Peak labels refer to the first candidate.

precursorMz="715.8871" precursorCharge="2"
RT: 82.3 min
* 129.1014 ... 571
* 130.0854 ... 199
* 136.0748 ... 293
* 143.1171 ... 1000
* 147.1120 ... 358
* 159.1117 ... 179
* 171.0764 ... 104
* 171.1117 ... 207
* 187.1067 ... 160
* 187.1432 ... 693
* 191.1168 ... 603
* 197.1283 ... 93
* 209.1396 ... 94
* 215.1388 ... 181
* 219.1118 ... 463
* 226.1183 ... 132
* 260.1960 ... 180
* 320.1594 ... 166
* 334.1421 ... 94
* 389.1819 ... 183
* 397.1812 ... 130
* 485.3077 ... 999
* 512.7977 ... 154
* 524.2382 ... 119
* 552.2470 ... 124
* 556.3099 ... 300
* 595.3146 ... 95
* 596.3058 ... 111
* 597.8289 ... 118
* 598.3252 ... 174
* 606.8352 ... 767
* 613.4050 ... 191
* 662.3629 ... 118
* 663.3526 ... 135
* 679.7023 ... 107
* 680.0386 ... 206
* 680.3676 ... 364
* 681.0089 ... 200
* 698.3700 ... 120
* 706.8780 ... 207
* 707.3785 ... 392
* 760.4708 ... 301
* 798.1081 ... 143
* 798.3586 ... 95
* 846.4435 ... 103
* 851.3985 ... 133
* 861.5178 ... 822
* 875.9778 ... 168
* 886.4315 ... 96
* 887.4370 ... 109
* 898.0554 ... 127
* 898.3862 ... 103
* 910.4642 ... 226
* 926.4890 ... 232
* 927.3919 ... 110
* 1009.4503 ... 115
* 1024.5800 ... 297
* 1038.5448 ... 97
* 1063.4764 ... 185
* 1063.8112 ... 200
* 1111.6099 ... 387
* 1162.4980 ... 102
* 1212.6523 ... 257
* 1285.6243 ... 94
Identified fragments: 129.10 y1-18 | 130.09 y1-17 | 136.07 imm Y | 147.11 y1 | 191.12 a2 | 219.11 b2 | 226.12 internal-PQ | 260.20 y2 | 320.16 b3 | 389.18 b4-18 | 485.31 y4 | 512.80 y8(2+) | 552.25 b5-18 | 556.31 y9(2+) | 597.83 y10-18(2+) | 598.33 y10-17(2+) | 606.84 y10(2+) | 613.41 y5 | 680.37 y11(2+) | 706.88 parent-18(2+) | 707.38 parent-17(2+) | 760.47 y6 | 861.52 y7 | 1024.58 y8 | 1111.61 y9 | 1212.65 y10
Candidates: {"AFTSYTFKPQLK": "99%"}
PTMs: none | Intensity explained: 58% | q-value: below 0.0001

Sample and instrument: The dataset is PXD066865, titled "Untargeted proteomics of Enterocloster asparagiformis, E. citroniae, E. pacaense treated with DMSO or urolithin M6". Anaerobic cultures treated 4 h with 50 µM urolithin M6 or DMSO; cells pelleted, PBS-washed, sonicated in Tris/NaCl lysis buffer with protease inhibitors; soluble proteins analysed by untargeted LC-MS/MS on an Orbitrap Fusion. Experimental condition: material: cell lysate; treatment: vehicle (DMSO); time: 4 h. Cleavage enzyme: trypsin. Analysis was carried out on Orbitrap Fusion.